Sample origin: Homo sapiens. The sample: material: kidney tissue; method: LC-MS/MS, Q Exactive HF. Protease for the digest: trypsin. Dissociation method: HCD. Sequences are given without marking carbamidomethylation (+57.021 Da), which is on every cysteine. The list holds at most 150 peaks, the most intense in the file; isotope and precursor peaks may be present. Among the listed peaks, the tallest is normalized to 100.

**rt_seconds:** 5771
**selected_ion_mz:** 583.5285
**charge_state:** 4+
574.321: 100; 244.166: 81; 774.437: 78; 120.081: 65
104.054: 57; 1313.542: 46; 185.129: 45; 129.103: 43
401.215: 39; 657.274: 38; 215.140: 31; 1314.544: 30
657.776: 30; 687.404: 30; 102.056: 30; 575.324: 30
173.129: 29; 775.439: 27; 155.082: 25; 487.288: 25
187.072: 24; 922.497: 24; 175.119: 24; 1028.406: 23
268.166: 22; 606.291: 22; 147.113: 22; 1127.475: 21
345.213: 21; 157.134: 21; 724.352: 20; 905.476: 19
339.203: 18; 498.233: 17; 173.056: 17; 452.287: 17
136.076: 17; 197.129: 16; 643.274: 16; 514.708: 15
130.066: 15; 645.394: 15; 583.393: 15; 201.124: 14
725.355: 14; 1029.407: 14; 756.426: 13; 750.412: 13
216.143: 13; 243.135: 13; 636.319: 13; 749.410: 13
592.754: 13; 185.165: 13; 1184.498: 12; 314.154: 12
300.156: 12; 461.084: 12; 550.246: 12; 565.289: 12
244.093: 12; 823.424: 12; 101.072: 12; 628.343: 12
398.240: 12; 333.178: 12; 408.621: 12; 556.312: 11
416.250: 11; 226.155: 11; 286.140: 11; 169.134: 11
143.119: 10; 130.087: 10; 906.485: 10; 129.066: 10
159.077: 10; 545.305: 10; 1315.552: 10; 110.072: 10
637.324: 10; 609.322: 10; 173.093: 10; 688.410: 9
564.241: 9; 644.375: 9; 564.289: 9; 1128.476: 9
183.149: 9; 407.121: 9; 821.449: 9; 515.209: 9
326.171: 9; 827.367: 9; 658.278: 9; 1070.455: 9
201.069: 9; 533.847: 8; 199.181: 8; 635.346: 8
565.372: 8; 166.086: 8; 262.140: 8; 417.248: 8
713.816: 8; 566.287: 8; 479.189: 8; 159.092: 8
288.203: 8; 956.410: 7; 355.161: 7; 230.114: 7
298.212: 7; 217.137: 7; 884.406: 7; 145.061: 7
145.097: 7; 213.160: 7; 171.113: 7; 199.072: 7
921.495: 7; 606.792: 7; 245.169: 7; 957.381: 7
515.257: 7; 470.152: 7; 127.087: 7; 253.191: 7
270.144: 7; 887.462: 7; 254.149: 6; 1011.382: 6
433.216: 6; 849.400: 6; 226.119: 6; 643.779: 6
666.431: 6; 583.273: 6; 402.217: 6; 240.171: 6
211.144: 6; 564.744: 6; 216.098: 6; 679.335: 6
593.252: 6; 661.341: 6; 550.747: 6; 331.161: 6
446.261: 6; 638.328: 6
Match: N[Deamidated]GANEGFHEAVGEIMSLSAATPK [99%]
Modifications: deamidation on N1 | Chemical formula: C99H155N27O36S | Calculated monoisotopic mass: 2330.0849 Da | Cleavages seen: 16 of 22 | From protein: Angiotensin-converting enzyme 2 (ACE2, Q9BYF1) | Position in protein: 394-416 | Organism: Homo sapiens | Observed mass: 2330.085 Da
Peaks accounted for: int. GA-CO at 101.07, Imm-E at 102.06, Imm-M at 104.05, Imm-H at 110.07, Imm-F at 120.08, int. GA at 129.07, y1-H2O at 129.10, y1-NH3 at 130.09, int. AV-CO at 143.12, a2 at 145.06, int. AT-CO at 145.10, y1 at 147.11, int. AT-H2O at 155.08, int. SA at 159.08, int. AV at 171.11, b2 at 173.06, int. AT at 173.09, int. SL-CO at 173.13, int. EG at 187.07, int. SL at 201.12, int. EI-CO at 215.14, a3 at 216.10, y2-H2O at 226.16, int. SAA at 230.11, int. EI at 243.14, b3 at 244.09, y2 at 244.17, y2 isotope at 245.17, int. ATP at 270.14, int. VGE at 286.14, int. EAV at 300.16, int. SAAT at 331.16, y3 at 345.21, y4-H2O at 398.24, y4 at 416.25, b5-NH3 at 470.15, b9++ at 479.19, y5 at 487.29, b10++ at 514.71, b10++ isotope at 515.21, y6-H2O at 556.31, b11++ at 564.24, b11++ isotope at 564.74, y6 at 574.32, y6 isotope at 575.32, b12++ at 592.75, b12++ isotope at 593.25, b13++ at 657.27, b13++ isotope at 657.78, b13++ 2nd isotope at 658.28, y7 at 687.40, y7 isotope at 688.41, b14++ at 713.82, y8-H2O at 756.43, y8 at 774.44, y8 isotope at 775.44, y9-H2O at 887.46, y9 at 905.48, y9 isotope at 906.49, b10-NH3 at 1011.38, b10 at 1028.41, b10 isotope at 1029.41, b11 at 1127.48, b11 isotope at 1128.48, b12 at 1184.50, b13 at 1313.54, b13 isotope at 1314.54, b13 2nd isotope at 1315.55